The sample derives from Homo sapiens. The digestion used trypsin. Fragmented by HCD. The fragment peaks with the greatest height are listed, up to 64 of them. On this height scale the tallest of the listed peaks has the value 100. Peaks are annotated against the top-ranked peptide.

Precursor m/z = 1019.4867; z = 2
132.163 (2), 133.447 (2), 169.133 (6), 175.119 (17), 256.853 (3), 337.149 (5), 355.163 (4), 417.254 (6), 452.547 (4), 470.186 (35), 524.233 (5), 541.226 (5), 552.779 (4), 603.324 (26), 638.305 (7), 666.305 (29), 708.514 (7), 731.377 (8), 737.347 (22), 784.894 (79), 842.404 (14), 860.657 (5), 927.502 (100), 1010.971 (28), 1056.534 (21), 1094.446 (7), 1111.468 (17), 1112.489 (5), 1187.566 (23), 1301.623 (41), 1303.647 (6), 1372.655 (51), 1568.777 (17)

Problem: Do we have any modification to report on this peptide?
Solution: Yes, this peptide carries cyclisation to pyroglutamate on the N-terminus.

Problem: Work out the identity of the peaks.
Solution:
m/z 175.12: y1+ +R
m/z 417.25: y3+ +NK
m/z 603.32: y5+ +GE
m/z 731.38: y6+ +Q
m/z 927.50: y8+ +PV
m/z 1056.53: y9+ +E
m/z 1187.57: y10+ +M
m/z 1301.62: y11+ +N
m/z 1372.66: y12+ +A
m/z 1568.78: y14+ +PV
m/z 784.89: y14++
m/z 842.40: y15++ +D
m/z 355.16: b3+ +(pyro)-QKD
m/z 470.19: b4+ +D
m/z 666.31: b6+ +PV
m/z 737.35: b7+ +A
m/z 1111.47: b10+ +NME
m/z 337.15: b3-H2O+
m/z 1094.45: b10-NH3+
m/z 1010.97: precursor-NH3++

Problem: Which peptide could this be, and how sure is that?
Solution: (pyro)-QKDDPVANMEPVQGENKR
Conf.: confident

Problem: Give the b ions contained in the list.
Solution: b3, b4, b6, b7 and b10.

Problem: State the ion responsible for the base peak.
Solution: The ion y8+ accounts for m/z 927.502: the last 8 residues (PVQGENKR), charge 1+.

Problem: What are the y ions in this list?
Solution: y1, y3, y5, y6, y8, y9, y10, y11, y12, y14 and y15.

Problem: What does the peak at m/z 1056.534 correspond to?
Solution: The identity of the m/z 1056.534 peak is y9+: the last 9 residues (EPVQGENKR), charge 1+.